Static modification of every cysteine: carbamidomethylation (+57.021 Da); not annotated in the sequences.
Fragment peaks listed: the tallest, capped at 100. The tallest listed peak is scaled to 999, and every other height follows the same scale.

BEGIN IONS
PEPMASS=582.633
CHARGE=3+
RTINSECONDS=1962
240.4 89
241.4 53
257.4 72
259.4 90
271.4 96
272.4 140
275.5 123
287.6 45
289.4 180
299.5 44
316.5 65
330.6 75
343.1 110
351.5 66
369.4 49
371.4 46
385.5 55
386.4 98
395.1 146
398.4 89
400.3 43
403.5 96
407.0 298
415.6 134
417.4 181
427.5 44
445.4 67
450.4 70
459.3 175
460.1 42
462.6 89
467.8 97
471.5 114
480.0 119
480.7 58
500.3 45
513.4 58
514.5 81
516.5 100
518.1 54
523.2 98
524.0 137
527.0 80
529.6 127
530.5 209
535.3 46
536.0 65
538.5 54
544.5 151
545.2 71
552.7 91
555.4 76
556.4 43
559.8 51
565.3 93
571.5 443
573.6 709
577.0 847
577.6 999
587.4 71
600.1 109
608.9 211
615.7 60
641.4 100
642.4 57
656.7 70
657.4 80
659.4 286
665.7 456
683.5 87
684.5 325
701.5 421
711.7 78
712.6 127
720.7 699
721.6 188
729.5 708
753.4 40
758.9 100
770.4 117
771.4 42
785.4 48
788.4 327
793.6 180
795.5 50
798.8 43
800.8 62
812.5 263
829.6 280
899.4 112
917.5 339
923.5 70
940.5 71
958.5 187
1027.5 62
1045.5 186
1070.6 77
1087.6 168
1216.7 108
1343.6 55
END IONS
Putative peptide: CKQLEEEQQGLQKK, probability 0.99
Molecular formula: C72H124N22O26S | Theoretical neutral mass: 1744.8778 Da | Bonds covered: 11 of 13 | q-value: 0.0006 | Source protein: Tropomyosin beta chain isoform X1 (TPM2, A0ABM5FUY5) | Taxon: Pogona vitticeps | Order not fixed by the main ion series: Q12-K14
Annotated peaks: 351.5 y6++, 400.3 b3-NH3, 415.6 y7++, 417.4 b3, 459.3 b7++, 480.0 y8++, 513.4 b4-NH3, 514.5 b8-H2O++, 516.5 y4, 523.2 b8++, 529.6 y13+++, 530.5 b4, 544.5 y9++, 555.4 y5-H2O, 573.6 y5, 577.0 parent-H2O+++, 587.4 b9++, 608.9 y10++, 641.4 b5-H2O, 659.4 b5, 665.7 y11++, 683.5 y6-H2O, 684.5 y6-NH3, 701.5 y6, 729.5 y12++, 770.4 b6-H2O, 788.4 b6, 793.6 y13++, 812.5 y7-NH3, 829.6 y7, 899.4 b7-H2O, 917.5 b7, 958.5 y8, 1045.5 b8, 1087.6 y9, 1216.7 y10, 1343.6 b11

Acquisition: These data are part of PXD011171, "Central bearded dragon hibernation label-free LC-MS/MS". The origin of the sample is Pogona vitticeps. The enzyme used for digestion was trypsin. The data come from Orbitrap Fusion Lumos. MS2 resolution: low (0.5 m/z tolerance).